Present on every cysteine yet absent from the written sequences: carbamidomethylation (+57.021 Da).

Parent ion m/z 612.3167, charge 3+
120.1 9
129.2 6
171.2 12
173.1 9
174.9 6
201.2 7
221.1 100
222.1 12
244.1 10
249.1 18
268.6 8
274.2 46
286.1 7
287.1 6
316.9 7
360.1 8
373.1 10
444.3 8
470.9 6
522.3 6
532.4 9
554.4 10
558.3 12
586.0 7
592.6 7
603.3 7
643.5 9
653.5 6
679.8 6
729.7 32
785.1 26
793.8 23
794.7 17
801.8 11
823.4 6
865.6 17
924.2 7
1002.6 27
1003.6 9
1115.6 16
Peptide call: TFETAAVLHDFTLDVR
Probability: 0.99
Also possible: -
Modifications: none
Matched intensity: 63%
Bonds covered: 7 of 15
Order not shown by the fragments: T1-F2, T4-A5, A6-V7, D10-D14, V15-R16
Marked peaks:
ion	m/z
imm F	120.1
a(2)	221.1
b(2)	249.1
y(2)	274.2
b(3)-H2O	360.1
a(5)	522.3
y(9)(2+)	558.3
y(11)(2+)	643.5
y(13)(2+)	729.7
y(14)-H2O(2+)	785.1
y(14)(2+)	793.8
y(7)	865.6
y(8)	1002.6
y(8)+i	1003.6
y(9)	1115.6

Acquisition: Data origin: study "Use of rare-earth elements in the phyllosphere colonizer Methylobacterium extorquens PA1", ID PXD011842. Organism of origin: Methylorubrum extorquens PA1. The sample: strain: PA1; material: bacterial cells. The sample was digested using trypsin. The peptide ions were fragmented by HCD; the mass spectrometer was Orbitrap Fusion. MS2 resolution: low (0.5 m/z tolerance).